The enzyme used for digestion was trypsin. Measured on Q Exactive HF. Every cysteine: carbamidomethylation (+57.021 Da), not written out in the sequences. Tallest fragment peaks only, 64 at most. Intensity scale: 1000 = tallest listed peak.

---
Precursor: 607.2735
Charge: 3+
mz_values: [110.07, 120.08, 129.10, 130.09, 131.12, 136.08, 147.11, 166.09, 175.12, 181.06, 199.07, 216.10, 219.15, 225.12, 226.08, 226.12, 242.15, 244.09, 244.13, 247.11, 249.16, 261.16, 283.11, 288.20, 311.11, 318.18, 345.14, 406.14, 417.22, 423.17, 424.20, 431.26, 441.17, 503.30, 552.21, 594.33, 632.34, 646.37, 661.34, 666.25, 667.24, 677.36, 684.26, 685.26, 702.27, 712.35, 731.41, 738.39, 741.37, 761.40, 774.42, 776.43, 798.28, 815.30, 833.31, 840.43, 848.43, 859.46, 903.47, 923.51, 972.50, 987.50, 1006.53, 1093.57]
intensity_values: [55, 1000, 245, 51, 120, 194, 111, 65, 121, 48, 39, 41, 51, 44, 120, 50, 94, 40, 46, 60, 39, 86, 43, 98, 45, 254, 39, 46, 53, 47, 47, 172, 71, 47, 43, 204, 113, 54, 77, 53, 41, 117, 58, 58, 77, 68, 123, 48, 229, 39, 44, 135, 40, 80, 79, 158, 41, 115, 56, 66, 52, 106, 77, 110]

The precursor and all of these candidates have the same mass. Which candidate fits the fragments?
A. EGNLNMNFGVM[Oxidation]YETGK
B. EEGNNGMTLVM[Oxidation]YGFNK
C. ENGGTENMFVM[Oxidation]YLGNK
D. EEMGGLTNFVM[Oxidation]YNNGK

Option C. Tally of matched b and y ions: 1 for A, 4 for B, 11 for C and 2 for D.

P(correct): 0.99
Peak labels:
imm F 120.08
y1-18 129.10
y1-17 130.09
imm Y 136.08
y1 147.11
a2 216.10
b2-18 226.08
b2 244.09
y2-17 244.13
int. VM[Oxidation] 247.11
y2 261.16
int. M[Oxidation]Y-28 283.11
int. M[Oxidation]Y 311.11
y3 318.18
int. TEN 345.14
y4 431.26
b5-18 441.17
y5 594.33
y6-64 677.36
b7-18 684.26
b7 702.27
y6 741.37
y7-64 776.43
b8-18 815.30
b8 833.31
y7 840.43
y8 987.50